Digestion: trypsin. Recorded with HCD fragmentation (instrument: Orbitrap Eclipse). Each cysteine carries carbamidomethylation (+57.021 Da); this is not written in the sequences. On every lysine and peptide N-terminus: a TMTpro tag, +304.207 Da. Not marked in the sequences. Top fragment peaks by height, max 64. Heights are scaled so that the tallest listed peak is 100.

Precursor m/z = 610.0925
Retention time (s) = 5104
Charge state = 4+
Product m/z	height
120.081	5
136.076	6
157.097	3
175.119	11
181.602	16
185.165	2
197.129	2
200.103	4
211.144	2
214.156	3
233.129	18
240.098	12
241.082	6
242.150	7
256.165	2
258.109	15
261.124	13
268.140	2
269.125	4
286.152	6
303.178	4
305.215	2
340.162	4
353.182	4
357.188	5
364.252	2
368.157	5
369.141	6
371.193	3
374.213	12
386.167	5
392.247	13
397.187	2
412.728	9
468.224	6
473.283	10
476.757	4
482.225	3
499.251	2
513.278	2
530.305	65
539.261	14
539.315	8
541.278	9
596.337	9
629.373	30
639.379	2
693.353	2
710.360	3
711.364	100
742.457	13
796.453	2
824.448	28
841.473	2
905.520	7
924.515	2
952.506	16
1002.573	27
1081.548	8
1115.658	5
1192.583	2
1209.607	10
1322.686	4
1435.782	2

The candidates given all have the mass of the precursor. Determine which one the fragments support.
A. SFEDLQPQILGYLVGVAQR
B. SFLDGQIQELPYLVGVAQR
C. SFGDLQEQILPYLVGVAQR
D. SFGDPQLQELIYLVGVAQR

Candidate C. Matched b and y ions: 10 for A, 16 for B, 20 for C and 12 for D.

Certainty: 0.99
What each peak is:
b4 711.364
y5 530.305
y6 629.373
b5 824.448
y9 1002.573
PY-CO internal 233.129
b6 952.506
QE internal 258.109
y7 742.457
b1 392.247
PY internal 261.124
y3 374.213
QE-H2O internal 240.098
y1 175.119
y4 473.283
b8 1209.607
b3 596.337
b2 539.315
b7 1081.548
LQ internal 242.150
y8 905.520
y2-NH3 286.152
Y immonium 136.076
y3-NH3 357.188
QEQ internal 386.167
QEQ-H2O internal 368.157
y10 1115.658
F immonium 120.081
AQ internal 200.103
b9 1322.686
LQE-H2O internal 353.182
y2 303.178
LQE internal 371.193
VG internal 157.097
LQ-CO internal 214.156
a5 796.453
intact tag 305.215
LQEQ internal 499.251
LP internal 211.144
a6 924.515
y5-NH3 513.278
VGV internal 256.165
b10 1435.782
b8-NH3 1192.583
a1 364.252
b4-H2O 693.353